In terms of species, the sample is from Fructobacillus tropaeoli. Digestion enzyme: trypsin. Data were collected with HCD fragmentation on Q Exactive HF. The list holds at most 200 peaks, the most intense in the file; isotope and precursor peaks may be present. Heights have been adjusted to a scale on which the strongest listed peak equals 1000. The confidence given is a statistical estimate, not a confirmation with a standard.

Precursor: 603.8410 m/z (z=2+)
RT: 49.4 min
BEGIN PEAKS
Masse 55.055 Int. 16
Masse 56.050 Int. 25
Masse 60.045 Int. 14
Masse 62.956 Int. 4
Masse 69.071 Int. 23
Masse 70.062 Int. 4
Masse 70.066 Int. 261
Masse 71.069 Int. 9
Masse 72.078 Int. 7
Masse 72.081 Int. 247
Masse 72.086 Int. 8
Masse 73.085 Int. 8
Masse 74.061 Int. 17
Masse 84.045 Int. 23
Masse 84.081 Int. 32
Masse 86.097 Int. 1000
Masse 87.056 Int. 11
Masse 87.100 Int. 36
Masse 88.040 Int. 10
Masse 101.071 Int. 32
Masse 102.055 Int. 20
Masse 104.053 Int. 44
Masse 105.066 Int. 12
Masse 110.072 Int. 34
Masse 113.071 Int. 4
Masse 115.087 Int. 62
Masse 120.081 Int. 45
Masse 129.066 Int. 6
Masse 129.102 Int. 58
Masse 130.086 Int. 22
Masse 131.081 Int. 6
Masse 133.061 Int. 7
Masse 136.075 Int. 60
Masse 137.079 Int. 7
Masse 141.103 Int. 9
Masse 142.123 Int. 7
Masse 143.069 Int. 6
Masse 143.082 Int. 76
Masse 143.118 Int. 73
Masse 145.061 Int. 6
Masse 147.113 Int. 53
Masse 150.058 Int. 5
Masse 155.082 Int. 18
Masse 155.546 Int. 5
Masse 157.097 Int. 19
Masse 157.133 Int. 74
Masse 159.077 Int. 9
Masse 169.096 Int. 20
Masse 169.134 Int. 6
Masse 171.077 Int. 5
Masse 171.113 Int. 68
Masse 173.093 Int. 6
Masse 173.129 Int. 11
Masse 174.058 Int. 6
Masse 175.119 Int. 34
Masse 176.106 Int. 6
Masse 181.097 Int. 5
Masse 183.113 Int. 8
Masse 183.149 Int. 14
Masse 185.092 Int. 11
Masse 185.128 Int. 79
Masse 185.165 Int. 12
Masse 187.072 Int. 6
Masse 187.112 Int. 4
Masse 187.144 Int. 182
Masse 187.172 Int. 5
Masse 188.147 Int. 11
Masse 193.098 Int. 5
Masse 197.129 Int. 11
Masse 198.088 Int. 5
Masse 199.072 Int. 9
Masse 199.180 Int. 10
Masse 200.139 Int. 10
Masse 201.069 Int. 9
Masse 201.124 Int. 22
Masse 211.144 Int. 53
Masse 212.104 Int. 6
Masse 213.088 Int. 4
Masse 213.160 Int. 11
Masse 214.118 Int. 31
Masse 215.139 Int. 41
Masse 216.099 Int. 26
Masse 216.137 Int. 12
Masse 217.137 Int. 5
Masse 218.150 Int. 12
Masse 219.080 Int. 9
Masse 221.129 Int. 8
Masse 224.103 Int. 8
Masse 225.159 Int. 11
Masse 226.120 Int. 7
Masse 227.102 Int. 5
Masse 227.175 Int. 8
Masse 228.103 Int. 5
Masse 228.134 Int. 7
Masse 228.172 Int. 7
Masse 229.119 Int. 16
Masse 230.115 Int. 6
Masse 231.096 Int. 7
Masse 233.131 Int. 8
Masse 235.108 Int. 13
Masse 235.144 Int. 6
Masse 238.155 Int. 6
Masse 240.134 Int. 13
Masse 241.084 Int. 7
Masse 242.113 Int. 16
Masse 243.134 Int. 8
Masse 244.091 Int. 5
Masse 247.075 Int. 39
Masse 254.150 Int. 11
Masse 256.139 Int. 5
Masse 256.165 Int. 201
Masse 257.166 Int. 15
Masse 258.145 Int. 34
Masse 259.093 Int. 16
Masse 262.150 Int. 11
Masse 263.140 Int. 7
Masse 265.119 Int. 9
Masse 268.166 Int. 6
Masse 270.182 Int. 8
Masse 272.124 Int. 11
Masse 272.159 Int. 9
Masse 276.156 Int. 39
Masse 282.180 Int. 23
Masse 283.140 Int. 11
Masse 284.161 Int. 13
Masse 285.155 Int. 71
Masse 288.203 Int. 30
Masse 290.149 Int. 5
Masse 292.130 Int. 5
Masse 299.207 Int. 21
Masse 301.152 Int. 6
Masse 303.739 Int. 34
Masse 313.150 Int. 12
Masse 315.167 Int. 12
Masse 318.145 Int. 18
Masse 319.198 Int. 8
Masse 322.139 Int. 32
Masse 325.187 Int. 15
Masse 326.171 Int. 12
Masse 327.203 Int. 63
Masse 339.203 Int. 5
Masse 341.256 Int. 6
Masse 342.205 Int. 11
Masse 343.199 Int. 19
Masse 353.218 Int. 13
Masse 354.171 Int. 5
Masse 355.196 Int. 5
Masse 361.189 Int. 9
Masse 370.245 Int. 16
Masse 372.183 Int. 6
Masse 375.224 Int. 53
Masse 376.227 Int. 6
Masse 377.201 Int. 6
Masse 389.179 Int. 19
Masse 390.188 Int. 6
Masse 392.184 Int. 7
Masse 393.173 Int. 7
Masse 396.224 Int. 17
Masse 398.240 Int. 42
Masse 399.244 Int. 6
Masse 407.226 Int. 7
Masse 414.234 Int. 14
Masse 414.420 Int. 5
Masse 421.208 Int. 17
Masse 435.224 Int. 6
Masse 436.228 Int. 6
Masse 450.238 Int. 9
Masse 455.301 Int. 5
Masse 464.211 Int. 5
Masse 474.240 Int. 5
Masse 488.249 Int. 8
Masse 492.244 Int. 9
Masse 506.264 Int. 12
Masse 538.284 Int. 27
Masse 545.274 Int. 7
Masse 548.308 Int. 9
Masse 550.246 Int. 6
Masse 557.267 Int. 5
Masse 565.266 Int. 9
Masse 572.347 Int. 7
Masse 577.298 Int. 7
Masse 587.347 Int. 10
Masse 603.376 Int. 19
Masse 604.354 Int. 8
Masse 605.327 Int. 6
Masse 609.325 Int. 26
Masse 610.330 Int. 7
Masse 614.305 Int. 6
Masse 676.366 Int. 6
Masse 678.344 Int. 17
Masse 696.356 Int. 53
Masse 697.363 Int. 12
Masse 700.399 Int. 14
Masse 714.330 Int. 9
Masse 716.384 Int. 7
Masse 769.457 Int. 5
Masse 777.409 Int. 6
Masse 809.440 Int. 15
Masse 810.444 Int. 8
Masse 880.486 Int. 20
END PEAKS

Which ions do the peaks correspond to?
60.045 -> immonium S | 72.081 -> immonium V | 73.085 -> immonium V isotope | 84.045 -> immonium E-H2O | 84.081 -> immonium K-NH3 | 86.097 -> immonium L/I | 87.100 -> immonium L/I isotope | 102.055 -> immonium E | 115.087 -> a2 | 129.102 -> y1-H2O | 130.086 -> y1-NH3 | 131.081 -> int. SA-CO | 136.075 -> immonium Y | 137.079 -> immonium Y isotope | 143.082 -> b2 | 147.113 -> y1 | 157.133 -> int. AI-CO | 159.077 -> int. SA | 173.129 -> int. IS-CO | 183.113 -> int. IS-H2O | 185.128 -> int. AI | 201.124 -> int. IS | 228.172 -> a3 | 229.119 -> int. VE | 235.108 -> int. AY | 235.144 -> int. YV-CO | 238.155 -> b3-H2O | 254.150 -> int. AIS-H2O | 256.165 -> b3 | 257.166 -> b3 isotope | 258.145 -> y2-H2O | 263.140 -> int. YV | 272.159 -> int. AIS | 276.156 -> y2 | 299.207 -> a4 | 322.139 -> int. SAY | 327.203 -> b4 | 343.199 -> int. AAIS | 370.245 -> a5 | 375.224 -> y3 | 376.227 -> y3 isotope | 392.184 -> int. YVE | 398.240 -> b5 | 399.244 -> b5 isotope | 421.208 -> int. SAYV | 435.224 -> int. ISAY | 538.284 -> y4 | 609.325 -> y5 | 610.330 -> y5 isotope | 678.344 -> y6-H2O | 696.356 -> y6 | 697.363 -> y6 isotope | 809.440 -> y7 | 810.444 -> y7 isotope | 880.486 -> y8

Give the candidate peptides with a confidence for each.
AAIAAISAYVEK
Confidence: near certain
Could also be: none

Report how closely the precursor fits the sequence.
Calculation gives m/z 603.8401, hence an error of +1.5 ppm.

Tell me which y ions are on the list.
y1, y2, y3, y4, y5, y6, y7 and y8.